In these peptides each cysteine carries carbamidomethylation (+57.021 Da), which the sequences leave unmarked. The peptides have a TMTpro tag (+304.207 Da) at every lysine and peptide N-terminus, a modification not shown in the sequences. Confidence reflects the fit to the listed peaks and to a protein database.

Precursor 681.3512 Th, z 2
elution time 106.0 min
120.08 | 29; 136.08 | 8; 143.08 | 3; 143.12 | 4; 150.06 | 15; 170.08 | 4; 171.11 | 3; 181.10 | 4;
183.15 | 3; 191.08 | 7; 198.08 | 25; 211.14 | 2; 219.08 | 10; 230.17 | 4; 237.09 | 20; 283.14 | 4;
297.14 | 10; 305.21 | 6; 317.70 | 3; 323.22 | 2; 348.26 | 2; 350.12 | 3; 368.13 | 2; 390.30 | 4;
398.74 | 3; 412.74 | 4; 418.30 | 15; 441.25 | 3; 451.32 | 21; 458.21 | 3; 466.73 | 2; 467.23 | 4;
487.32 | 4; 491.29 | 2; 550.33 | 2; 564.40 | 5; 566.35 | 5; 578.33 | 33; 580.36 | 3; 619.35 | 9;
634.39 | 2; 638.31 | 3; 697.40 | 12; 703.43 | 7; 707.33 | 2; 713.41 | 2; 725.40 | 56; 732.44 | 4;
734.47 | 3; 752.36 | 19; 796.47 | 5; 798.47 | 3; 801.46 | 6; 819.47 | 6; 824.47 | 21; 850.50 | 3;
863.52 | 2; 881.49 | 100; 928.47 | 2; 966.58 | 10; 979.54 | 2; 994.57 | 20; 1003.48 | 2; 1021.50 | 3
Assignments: 120.08 -> imm F | 143.12 -> int. GL-CO | 150.06 -> y1 | 171.11 -> int. GL | 219.08 -> y2-H2O | 237.09 -> y2 | 305.21 -> whole tag | 350.12 -> y3-H2O | 368.13 -> y3 | 390.30 -> a1 | 418.30 -> b1 | 550.33 -> a2 | 578.33 -> b2 | 697.40 -> a3 | 725.40 -> b3 | 796.47 -> a4 | 824.47 -> b4 | 881.49 -> b5 | 966.58 -> a6 | 994.57 -> b6
Top candidate: LCFVGLMSM [secure, 99%]
Modifications: only the fixed ones; Elemental formula: C54[13C]7H101N11[15N]2O15S3; Calculated mass: 1360.6878 Da; Error: +0.1 ppm; Bonds covered: 8 of 8; Neutral mass: 1360.688 Da; Order taken from the database: none

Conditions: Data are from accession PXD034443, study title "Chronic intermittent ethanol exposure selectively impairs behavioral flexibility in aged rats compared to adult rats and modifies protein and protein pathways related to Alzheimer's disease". In terms of species, the sample is from Rattus norvegicus. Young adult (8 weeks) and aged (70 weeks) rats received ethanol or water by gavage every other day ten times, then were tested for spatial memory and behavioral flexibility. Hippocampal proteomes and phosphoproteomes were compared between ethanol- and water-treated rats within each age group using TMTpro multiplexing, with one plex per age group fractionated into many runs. Sample details: material: hippocampus; time: young adult (8 weeks old at start); tmt mix: ethanol gavage and water gavage rats; fraction: 22. The digestion used trypsin. Source instrument: Q Exactive HF.